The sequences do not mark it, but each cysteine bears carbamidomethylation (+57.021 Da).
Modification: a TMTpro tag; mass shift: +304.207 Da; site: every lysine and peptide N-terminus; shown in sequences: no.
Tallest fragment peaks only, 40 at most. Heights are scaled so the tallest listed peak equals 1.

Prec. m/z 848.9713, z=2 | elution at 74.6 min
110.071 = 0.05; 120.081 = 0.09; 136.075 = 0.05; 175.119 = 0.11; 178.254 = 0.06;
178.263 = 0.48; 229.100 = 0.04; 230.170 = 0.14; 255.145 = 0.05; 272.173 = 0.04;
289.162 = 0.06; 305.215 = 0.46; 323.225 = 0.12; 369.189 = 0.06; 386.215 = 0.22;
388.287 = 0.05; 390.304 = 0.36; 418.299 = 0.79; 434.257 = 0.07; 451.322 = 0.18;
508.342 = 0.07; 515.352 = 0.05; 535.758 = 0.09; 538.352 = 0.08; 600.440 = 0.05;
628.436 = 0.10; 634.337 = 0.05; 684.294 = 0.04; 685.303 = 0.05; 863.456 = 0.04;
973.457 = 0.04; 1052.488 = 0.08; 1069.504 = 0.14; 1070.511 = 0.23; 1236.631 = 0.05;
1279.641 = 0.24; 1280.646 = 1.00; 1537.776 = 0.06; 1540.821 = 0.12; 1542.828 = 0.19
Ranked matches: {"IPLPPSWTDNPR": 0.99}
Modified residues: only the fixed ones
Monoisotopic mass: 1695.9269 Da
Precursor error: +0.7 ppm
Share of listed intensity explained: 44%
Bond coverage: 6 of 11
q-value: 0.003
Protein's organism: Mus musculus
Neutral mass: 1695.928 Da
Stretches of unproven order: P4-D9
Fragment matches: b1 at 418.299 | whole tag at 305.215 | a1 at 390.304 | y11 at 1279.641 | y3 at 386.215 | y9 at 1069.504 | y1 at 175.119 | b3 at 628.436 | y9-NH3 at 1052.488 | y3-NH3 at 369.189 | y2-NH3 at 255.145 | a3 at 600.440 | b2 at 515.352 | y2 at 272.173

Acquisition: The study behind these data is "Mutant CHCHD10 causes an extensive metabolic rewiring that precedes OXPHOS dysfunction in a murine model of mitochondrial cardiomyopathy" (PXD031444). The material is from Mus musculus. Peptides were produced with trypsin as the protease. These are HCD spectra acquired on Orbitrap Fusion Lumos.